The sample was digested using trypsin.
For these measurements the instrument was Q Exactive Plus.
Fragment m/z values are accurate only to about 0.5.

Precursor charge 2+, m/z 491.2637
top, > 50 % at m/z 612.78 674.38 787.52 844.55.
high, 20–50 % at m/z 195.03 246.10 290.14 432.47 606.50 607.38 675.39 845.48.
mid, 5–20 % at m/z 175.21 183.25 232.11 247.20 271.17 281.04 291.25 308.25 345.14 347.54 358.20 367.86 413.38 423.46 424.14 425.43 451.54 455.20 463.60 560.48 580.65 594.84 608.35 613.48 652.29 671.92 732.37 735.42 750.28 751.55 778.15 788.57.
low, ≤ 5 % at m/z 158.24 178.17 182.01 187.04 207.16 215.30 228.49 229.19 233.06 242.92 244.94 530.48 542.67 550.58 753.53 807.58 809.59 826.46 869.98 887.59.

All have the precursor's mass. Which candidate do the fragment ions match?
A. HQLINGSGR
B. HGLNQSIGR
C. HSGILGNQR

B - HGLNQSIGR. Matched ions (b and y): 7 for A, 14 for B and 3 for C.

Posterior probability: 0.99
Identified fragments: 175.21 y1, 232.11 y2, 345.14 y3, 432.47 y4, 560.48 y5, 674.38 y6, 787.52 y7, 844.55 y8, 195.03 b2, 308.25 b3, 750.28 b7, 807.58 b8, 826.46 y8-H2O, 290.14 b3-H2O, 732.37 b7-H2O, 675.39 y6 13C, 788.57 y7 13C, 845.48 y8 13C